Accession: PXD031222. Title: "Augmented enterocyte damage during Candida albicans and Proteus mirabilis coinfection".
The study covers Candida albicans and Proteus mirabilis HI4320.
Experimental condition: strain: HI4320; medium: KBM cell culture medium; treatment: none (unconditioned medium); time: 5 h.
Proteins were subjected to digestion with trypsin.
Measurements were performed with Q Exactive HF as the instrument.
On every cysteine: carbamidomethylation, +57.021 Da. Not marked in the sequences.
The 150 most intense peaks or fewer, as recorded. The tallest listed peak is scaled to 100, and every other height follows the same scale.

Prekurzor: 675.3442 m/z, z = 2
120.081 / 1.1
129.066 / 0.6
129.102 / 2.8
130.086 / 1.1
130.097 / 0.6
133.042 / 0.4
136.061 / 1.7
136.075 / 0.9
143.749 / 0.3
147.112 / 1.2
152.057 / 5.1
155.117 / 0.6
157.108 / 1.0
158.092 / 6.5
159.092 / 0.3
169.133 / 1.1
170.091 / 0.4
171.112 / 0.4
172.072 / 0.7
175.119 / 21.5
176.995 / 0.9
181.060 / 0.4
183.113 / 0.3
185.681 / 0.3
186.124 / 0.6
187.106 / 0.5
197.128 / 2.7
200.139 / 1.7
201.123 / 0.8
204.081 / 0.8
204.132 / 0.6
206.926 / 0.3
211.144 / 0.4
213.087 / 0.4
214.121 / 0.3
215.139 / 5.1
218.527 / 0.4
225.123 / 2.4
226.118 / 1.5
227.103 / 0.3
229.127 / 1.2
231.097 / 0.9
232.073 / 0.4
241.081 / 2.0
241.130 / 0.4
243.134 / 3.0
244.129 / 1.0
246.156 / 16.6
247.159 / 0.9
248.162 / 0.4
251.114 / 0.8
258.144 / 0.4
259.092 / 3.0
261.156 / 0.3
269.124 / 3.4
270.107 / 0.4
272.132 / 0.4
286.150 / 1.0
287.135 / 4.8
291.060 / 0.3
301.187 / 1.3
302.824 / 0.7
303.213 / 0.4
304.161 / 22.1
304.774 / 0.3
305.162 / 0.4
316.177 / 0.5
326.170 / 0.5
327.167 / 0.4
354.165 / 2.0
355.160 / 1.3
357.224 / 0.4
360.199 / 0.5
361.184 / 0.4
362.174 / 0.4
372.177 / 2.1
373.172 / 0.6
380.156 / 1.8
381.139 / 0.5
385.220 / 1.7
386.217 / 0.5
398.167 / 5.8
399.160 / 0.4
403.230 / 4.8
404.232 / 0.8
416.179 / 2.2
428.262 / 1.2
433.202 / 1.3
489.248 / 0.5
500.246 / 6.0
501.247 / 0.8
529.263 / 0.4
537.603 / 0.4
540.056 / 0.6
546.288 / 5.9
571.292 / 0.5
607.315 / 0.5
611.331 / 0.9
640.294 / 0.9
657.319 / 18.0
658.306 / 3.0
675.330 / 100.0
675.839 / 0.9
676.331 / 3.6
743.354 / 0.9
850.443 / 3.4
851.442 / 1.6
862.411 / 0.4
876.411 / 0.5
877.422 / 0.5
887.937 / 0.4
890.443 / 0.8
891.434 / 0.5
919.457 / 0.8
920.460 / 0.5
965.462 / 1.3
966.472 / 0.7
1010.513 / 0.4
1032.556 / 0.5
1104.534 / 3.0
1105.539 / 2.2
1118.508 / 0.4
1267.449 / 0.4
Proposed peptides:
1. VERN[Deamidated]GSVFVDAR (0.99)
Chemical formula: C57H92N18O20
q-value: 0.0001
Protein match: UDP-N-acetylglucosamine 1-carboxyvinyltransferase (murA, B4EXL1)
Location: 64-75
Fragment matches: 120.08 is Imm-F; 157.11 is y(1)-H2O; 158.09 is y(1)-NH3; 175.12 is y(1); 201.12 is a(2); 226.12 is internal-GSV-H2O; 229.13 is y(2)-NH3; 244.13 is internal-GSV; 246.16 is y(2); 247.16 is y(2) M+1; 248.16 is y(2) M+2; 357.22 is a(3); 361.18 is y(3); 362.17 is internal-FVD; 385.22 is b(3); 500.25 is b(4); 501.25 is b(4) M+1; 607.32 is y(5); 850.44 is y(8); 851.44 is y(8) M+1; 890.44 is b(8); 965.46 is y(9); 966.47 is y(9) M+1; 1104.53 is b(10); 1105.54 is b(10) M+1